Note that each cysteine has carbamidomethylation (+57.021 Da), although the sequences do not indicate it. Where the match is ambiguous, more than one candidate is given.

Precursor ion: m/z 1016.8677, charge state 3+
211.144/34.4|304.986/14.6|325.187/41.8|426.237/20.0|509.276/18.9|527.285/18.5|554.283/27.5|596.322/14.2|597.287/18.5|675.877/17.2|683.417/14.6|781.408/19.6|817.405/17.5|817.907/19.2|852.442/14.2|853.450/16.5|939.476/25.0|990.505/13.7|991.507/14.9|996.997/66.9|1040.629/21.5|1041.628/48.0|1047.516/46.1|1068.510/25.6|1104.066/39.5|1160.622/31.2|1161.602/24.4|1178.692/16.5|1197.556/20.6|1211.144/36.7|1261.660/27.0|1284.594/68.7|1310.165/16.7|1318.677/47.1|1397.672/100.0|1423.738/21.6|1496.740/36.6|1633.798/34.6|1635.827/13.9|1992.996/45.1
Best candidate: unassigned

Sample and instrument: The proteins underwent trypsin digestion. Instrument: Q Exactive HF-X, HCD.